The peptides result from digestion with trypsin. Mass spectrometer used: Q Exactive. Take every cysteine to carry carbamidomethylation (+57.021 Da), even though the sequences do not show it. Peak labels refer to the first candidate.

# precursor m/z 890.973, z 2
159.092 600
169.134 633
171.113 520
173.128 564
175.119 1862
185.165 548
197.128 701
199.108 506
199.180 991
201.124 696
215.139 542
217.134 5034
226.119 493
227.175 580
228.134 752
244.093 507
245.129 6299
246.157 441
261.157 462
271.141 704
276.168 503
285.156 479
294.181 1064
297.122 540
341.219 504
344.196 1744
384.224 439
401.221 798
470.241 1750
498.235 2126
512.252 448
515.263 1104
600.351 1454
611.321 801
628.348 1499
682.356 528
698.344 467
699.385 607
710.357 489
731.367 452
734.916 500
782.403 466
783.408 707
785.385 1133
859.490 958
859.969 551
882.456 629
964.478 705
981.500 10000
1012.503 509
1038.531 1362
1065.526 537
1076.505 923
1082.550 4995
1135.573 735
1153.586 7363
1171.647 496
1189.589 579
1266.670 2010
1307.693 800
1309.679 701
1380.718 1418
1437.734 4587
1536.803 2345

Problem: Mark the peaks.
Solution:
981.500	y9
1153.586	y11
245.129	b2
217.134	a2
1082.550	y10
1437.734	y14
1536.803	y15
498.235	b5-NH3
1266.670	y12
175.119	y1
344.196	b3
628.348	b6
600.351	a6
1380.718	y13
785.385	y7
515.263	b5
611.321	b6-NH3
401.221	b4
228.134	int. NL
1135.573	y11-H2O
783.408	b8-NH3
964.478	y9-NH3
271.141	int. VGN
197.128	int. PV
169.134	int. PV-CO
882.456	parent-NH3 2+
699.385	b7
1065.526	y10-NH3
682.356	b7-NH3
171.113	int. TP-CO
199.108	int. TP
276.168	y2
710.357	y14-H2O 2+
285.156	int. GNL
698.344	y6
384.224	int. VGNL

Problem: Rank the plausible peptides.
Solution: PFVGNLATPVSTSSFTR [99%]

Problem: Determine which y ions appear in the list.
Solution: y1, y2, y6, y7, y9, y10, y11, y12, y13, y14 and y15.

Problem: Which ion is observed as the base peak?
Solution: The ion y9 gives the peak at m/z 981.500; it corresponds to the last 9 residues (PVSTSSFTR), charge 1+.